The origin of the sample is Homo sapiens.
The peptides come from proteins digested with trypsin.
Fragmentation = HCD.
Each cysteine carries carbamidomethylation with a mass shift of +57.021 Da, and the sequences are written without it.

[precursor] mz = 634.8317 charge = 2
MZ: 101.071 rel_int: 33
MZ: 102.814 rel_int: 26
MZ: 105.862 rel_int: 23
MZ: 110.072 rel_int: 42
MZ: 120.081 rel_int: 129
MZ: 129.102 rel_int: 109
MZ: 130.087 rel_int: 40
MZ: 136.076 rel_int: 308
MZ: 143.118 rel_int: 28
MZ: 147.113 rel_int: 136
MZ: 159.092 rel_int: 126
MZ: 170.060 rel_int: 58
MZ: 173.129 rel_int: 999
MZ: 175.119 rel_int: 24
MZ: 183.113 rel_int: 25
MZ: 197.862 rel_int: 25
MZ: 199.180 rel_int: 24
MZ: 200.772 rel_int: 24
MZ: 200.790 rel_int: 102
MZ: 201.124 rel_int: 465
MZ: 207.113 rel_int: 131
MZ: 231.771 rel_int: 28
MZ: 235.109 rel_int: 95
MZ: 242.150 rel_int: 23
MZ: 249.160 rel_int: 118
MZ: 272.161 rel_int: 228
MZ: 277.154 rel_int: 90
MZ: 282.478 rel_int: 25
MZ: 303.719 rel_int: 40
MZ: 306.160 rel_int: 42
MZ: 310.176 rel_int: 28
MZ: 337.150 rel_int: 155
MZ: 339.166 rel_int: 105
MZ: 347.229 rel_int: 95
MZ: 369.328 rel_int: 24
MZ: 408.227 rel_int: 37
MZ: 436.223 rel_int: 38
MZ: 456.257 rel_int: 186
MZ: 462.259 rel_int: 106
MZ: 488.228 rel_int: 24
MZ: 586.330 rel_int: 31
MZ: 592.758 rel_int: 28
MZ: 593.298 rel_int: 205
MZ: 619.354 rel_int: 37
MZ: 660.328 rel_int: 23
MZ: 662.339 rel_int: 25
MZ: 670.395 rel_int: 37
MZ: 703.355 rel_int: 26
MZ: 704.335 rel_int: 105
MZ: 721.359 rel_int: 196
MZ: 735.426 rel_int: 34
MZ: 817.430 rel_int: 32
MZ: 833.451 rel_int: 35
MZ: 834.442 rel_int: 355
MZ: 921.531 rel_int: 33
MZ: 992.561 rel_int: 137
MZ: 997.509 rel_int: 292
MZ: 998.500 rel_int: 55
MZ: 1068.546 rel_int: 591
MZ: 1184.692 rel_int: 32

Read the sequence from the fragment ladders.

With a charge of 2+, the precursor at m/z 634.8317 amounts to 1267.649 Da as a neutral molecule.

Reading from the C-terminal end, the y series starts at water plus a proton (19.018):
y1 147.113: +128.095 = K
y3 347.229: +200.116 = possibly L/I + S, or T + V
y4 462.259: +115.030 = a gap consistent with D
y5 593.298: +131.039 = M
y6 721.359: +128.061 = Q
y7 834.442: +113.083 = L/I
y8 997.509: +163.067 = Y
y9 1068.546: +71.037 = A
Gap from the last y ion to MH+: 200.11 = possibly L/I + S, or T + V

b ladder (N-terminus first), start = proton (1.007):
b2 201.124: +200.117 = possibly L/I + S, or T + V
b3 272.161: +71.037 = A

Result: (200.117 Da)AYLQM(115.030 Da)(200.116 Da)K, incomplete where a mass is shown. Each L may be isoleucine.

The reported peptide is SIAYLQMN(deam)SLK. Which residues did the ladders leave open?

- SI: calculated 200.116, observed 200.117
- N(deam): calculated 115.027, observed 115.030
- SL: calculated 200.116, observed 200.116
Whole peptide: calculated 1267.648 Da, measured 1267.649.

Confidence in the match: confident
Assignments:
a2	173.13
y9	1068.55
b2	201.12
y7	834.44
Y immonium	136.08
y8	997.51
b3	272.16
y5	593.30
y6	721.36
y1	147.11
AY-CO internal	207.11
YL-CO internal	249.16
y1-H2O	129.10
y4	462.26
y6-NH3	704.34
y3	347.23
AY internal	235.11
YL internal	277.15
y1-NH3	130.09
Q immonium	101.07
y6-H2O	703.36
b2-H2O	183.11
LQ internal	242.15